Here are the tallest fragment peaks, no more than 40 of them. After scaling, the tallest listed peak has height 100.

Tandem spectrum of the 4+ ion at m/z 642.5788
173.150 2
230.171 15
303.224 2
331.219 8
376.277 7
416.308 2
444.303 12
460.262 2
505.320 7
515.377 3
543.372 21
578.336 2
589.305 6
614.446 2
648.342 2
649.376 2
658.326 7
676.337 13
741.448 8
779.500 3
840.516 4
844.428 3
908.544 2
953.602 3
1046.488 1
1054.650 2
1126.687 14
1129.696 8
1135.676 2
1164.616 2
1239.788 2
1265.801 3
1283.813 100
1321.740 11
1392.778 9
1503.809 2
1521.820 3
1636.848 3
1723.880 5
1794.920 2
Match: (tmt)-TEESPASDEAGEK(tmt)EAK(tmt)SD (secure)
Mods: a TMT 6/10/11-plex tag on the N-terminus, a TMT 6/10/11-plex tag on K13 and a TMT 6/10/11-plex tag on K16; Precursor error: +0.2 ppm; From protein: Non-histone chromosomal protein HMG-14 (HMGN1, P05114); Protein positions: 83-100; Neutral mass: 2566.286 Da
Fragment annotation:
tag ion	230.171
a1	303.224
b1	331.219
b2	460.262
y3	578.336
b3	589.305
a4	648.342
y4	649.376
b4-H2O	658.326
b4	676.337
b6	844.428
b8	1046.488
y6	1135.676
y8	1321.740
y9	1392.778
y10-H2O	1503.809
y10	1521.820
y11	1636.848
y12	1723.880
y13	1794.920

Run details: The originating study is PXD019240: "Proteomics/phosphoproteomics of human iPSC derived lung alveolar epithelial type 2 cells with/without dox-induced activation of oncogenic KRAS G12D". Material from Homo sapiens was analysed. Proteins were subjected to digestion with trypsin. Spectrometer: Q Exactive HF-X. Fragments with a clear isotope pattern were recalculated as singly charged ions.